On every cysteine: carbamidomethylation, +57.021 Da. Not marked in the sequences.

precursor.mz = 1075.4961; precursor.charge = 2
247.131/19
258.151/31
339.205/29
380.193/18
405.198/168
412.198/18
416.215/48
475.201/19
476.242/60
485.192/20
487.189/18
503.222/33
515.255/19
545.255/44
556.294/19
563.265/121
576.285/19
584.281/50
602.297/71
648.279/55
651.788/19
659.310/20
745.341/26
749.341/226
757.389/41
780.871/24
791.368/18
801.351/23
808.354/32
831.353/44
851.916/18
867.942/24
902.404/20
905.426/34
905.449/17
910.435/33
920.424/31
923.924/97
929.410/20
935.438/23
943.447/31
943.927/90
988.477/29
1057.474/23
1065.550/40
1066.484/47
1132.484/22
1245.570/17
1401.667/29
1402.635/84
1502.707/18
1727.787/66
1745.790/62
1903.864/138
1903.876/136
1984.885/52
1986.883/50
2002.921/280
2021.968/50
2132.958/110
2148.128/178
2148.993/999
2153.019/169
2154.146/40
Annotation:
247.131: y2
405.198: y4
476.242: y5
545.255: y6-H2O
563.265: y6
648.279: b5
651.788: b12++
745.341: b6
749.341: y7
905.426: y9
923.924: b17++
943.447: b18-H2O++
943.927: b18-NH3++
1066.484: p-H2O++
1132.484: b10
1245.570: b11
1401.667: b13
1502.707: y15
1727.787: b16-H2O
1745.790: b16
1903.864: b18
1984.885: b19-H2O
2002.921: b19
Call: FHFTDPSGNELGVWSATGVE, probability 0.99
Theoretical neutral mass: 2148.9752 Da
Organism: Caulobacter vibrioides
Precursor neutral mass: 2148.978 Da
Residues whose order the peaks leave open: F1-D5, S7-E10

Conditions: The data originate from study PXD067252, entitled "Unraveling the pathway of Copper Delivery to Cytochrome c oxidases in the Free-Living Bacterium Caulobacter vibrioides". This one is from Caulobacter vibrioides NA1000. Sample conditions: strain: NA1000; material: whole cells. The proteins had been digested by trypsin. Spectra were acquired on timsTOF Pro.